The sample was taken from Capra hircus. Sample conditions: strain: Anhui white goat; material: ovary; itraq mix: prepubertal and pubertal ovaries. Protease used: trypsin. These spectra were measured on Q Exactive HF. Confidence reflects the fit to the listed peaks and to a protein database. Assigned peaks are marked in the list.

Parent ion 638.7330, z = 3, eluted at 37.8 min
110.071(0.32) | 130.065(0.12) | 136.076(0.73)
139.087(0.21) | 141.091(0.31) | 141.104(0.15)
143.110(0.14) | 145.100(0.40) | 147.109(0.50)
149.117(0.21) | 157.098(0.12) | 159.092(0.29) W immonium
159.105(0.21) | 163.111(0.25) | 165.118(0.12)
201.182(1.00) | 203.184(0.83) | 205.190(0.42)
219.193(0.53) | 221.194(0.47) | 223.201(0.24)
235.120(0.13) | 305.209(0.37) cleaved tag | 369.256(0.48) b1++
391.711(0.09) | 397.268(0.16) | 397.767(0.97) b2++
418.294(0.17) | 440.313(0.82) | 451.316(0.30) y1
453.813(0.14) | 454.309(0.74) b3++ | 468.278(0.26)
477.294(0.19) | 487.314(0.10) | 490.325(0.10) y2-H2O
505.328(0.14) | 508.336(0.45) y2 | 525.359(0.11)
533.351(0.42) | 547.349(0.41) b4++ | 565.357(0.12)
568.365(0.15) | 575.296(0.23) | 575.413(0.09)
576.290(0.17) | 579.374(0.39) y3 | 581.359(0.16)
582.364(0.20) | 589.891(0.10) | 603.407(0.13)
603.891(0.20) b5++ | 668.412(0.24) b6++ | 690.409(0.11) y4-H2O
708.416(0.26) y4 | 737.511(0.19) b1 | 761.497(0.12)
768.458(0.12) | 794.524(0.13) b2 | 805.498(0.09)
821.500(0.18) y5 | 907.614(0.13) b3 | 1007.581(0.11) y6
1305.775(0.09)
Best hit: (+304.21)-K(+304.21)GIWLEAGK(+304.21)
Match confidence: 99%
Elemental formula: C68[13C]21H148N21[15N]3O21
Monoisotopic mass: 1913.1866 Da
Share of listed intensity explained: 34%
Backbone bonds with an ion: 8 of 8
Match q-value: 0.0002
Measured neutral mass: 1913.177 Da